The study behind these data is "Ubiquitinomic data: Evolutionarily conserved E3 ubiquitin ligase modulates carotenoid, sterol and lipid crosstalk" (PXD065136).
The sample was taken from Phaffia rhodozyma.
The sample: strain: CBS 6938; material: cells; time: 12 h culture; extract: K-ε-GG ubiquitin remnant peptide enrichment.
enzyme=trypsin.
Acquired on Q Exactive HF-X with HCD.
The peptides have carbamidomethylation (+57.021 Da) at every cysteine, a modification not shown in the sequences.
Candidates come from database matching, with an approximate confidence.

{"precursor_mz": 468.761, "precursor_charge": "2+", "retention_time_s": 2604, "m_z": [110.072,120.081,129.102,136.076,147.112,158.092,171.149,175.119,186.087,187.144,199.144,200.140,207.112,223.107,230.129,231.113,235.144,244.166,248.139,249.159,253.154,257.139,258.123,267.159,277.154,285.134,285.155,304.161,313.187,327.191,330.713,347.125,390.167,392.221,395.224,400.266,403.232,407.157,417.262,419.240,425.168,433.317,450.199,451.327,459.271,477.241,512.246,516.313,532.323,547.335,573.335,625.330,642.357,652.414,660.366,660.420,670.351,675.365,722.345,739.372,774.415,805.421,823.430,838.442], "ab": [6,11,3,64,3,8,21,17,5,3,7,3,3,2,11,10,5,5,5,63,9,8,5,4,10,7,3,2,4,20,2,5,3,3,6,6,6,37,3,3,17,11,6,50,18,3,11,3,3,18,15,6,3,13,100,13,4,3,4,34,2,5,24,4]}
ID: LYSGLVER (prob. 99%)
Modifications: none
Molecular formula: C42H69N11O13
Cleavages seen: 7 of 7
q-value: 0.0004
From protein: Mitochondrial import inner membrane translocase subunit (A0A0F7SXV2)
Observed mass: 935.507 Da
Order taken from the database: none
Marked peaks:
ion	m/z
Imm-Y	136.076
y(1)-NH3	158.092
y(1)	175.119
a(2)	249.159
b(2)	277.154
y(2)	304.161
y(3)	403.232
y(4)	516.313
y(5)	573.335
y(6)-H2O	642.357
y(6)	660.366
y(7)-H2O	805.421
y(7)	823.430
Probable second peptide in the scan: VVNLSSYR (2+, m/z 469.26): b(2) 199.144, b(3) 313.187, y(4) 512.246, y(5) 625.330, y(6) 739.372, y(7) 838.442